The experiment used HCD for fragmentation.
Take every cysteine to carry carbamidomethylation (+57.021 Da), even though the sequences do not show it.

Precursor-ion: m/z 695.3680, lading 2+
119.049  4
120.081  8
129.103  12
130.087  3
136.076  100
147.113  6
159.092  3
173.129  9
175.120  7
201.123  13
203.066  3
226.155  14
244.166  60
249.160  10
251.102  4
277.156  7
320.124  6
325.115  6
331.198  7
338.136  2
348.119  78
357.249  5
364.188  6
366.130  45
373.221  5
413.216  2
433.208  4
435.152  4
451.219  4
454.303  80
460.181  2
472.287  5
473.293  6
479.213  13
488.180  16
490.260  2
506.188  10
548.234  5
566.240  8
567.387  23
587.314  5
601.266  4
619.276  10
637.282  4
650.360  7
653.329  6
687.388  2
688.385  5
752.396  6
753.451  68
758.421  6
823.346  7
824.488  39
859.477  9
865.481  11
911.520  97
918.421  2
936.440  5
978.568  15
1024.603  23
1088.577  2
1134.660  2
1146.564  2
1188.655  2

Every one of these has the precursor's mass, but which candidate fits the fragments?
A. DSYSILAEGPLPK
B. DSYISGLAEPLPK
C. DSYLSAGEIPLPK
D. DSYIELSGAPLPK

Candidate C.

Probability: 0.99
What each peak is:
y1 147.113
y2 244.166
y3 357.249
y4 454.303
y5 567.387
y7 753.451
y8 824.488
y9 911.520
y10 1024.603
b2 203.066
b3 366.130
b4 479.213
b6 637.282
b8 823.346
b9 936.440
b11 1146.564
y1-H2O 129.103
y1-NH3 130.087
y2-H2O 226.155
b3-H2O 348.119
b5-H2O 548.234
b6-H2O 619.276
b9-H2O 918.421
a3 338.136
a4 451.219
int(LS-CO) 173.129
int(LS) 201.123
int(YL-CO) 249.160
int(SY) 251.102
int(YL) 277.156
int(SYL) 364.188
Imm-Y 136.076